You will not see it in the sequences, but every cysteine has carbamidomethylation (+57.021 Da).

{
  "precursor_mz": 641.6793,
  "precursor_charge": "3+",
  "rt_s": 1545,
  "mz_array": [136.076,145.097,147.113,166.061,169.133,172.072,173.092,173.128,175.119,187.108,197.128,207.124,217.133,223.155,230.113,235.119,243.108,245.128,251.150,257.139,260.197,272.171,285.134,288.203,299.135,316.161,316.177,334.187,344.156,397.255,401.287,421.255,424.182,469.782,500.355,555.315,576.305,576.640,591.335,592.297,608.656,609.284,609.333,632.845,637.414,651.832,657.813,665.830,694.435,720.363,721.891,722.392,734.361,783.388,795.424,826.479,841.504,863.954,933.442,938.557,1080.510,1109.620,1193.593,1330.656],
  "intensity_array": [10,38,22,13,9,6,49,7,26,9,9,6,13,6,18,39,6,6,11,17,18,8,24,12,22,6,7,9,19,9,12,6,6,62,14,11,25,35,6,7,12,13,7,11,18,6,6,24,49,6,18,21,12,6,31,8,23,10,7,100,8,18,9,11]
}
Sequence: VPHFGYADRIQEIHIK (fairly high, 90%)
Formula: C89H135N25O23; Precursor error: -0.1 ppm; Intensity explained: 23%; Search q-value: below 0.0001; Taxon: Aliivibrio salmonicida; Order not fixed by the main ion series: G5-I13
Labelled peaks:
  147.11 y1
  260.20 y2
  397.26 y3
  721.89 y12++
  795.42 y13++
  863.95 y14++
  576.31 y14+++
  608.66 y15+++
  197.13 b2
  334.19 b3
  316.18 b3-H2O
  169.13 a2
  136.08 immonium Y
  576.64 y14+++ 13C
  722.39 y12++ 13C

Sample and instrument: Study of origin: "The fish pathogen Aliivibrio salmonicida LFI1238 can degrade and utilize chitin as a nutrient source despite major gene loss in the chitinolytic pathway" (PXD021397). The material is from Aliivibrio salmonicida LFI1238. The study tests whether the fish pathogen Aliivibrio salmonicida LFI1238 can degrade and use chitin despite gene decay in its chitinolytic pathway. Proteomics was done on cultures grown on beta-chitin as the sole carbon source, split into supernatant, cell pellet and substrate-bound fractions, to detect the chitinase and lytic polysaccharide monooxygenases. Sample details: strain: LFI1238; medium: minimal medium with 1% beta-chitin as sole carbon source; time: mid-exponential phase. Proteolysis: trypsin. Fragmentation: HCD; instrument: Q Exactive.